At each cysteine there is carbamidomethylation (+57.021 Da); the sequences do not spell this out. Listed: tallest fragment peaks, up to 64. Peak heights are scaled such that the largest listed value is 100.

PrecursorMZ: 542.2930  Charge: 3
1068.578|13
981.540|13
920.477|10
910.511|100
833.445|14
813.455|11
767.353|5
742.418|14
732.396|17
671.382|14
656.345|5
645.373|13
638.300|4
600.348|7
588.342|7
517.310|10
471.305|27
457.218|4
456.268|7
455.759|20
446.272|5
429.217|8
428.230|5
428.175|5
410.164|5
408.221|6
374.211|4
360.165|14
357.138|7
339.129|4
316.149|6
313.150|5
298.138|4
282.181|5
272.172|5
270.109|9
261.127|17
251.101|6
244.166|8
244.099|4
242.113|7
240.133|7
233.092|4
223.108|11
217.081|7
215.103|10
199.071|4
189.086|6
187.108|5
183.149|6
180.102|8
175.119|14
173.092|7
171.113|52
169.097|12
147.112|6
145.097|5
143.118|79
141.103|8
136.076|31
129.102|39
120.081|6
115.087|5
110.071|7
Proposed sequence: AVVDTASAPAAAEPAKR (almost certain, 99%)
Precursor error: -0.5 ppm
Explained intensity: 56%
Bonds covered: 10 of 16
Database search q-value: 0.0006
Cleavage: one end was not made by the enzyme
Order not fixed by the main ion series: A1-V2, V3-A6, P14-K16
What each peak is:
175.119 y(1) +R
471.305 y(4) +PAK
600.348 y(5) +E
671.382 y(6) +A
742.418 y(7) +A
813.455 y(8) +A
910.511 y(9) +P
455.759 y(9)(2+)
981.540 y(10) +A
1068.578 y(11) +S
171.113 b(2) +AV
143.118 a(2)
141.103 internal-AP-CO
145.097 internal-TA-CO
169.097 internal-AP
173.092 internal-TA
187.108 internal-VD-CO
189.086 internal-DT-CO
199.071 internal-DT-H2O
215.103 internal-VD
217.081 internal-DT
240.133 internal-APA
298.138 internal-AEP
316.149 internal-VDT

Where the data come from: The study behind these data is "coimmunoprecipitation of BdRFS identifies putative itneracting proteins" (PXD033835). The material is from Brachypodium distachyon. Cleavage enzyme: trypsin. Which instrument? Q Exactive HF. Charge deconvolution was applied to those fragments whose charge was readable.